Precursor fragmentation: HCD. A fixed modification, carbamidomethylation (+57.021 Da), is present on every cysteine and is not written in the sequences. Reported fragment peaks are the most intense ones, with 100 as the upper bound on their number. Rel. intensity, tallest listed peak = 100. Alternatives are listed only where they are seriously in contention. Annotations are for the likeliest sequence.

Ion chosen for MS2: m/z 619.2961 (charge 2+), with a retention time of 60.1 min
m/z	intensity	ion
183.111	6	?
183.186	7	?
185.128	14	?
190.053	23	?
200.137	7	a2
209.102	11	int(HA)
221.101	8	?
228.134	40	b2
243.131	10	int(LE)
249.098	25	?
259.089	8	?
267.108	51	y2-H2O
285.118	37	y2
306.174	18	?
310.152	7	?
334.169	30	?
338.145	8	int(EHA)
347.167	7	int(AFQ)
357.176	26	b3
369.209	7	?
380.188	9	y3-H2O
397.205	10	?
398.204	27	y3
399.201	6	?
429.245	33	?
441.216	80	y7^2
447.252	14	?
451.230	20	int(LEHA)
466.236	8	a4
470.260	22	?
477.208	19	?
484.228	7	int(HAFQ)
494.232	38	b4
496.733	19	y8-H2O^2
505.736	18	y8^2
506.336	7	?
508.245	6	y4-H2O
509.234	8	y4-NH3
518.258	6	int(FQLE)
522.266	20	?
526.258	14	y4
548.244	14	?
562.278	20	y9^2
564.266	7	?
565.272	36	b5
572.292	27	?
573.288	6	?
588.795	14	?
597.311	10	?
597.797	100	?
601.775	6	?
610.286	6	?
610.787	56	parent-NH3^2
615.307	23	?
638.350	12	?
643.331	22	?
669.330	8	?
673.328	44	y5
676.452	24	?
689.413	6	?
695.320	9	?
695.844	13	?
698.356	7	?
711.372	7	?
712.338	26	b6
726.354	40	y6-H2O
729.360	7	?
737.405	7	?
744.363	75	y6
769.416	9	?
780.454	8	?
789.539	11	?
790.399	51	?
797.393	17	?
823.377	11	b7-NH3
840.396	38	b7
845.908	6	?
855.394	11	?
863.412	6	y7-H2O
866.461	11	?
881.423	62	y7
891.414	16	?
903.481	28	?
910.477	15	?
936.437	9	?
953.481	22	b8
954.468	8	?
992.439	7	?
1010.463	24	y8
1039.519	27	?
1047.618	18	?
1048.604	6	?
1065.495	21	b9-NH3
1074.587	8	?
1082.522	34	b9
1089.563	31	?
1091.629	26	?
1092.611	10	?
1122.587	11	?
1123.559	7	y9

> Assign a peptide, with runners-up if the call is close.
(+43.01)-ALEHAFQLEH
Conf.: 0.90

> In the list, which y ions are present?
y2, y3, y4, y5, y6, y7, y8 and y9.

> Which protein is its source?
Cytoplasmic dynein 1 heavy chain 1 (DYNC1H1, Q14204), residues 2436 to 2445.

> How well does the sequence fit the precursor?
By calculation the m/z is 619.3016, which means an error of -9.0 ppm.

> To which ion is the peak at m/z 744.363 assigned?
Ion y6 is the peak at m/z 744.363: the last 6 residues (AFQLEH), charge 1+.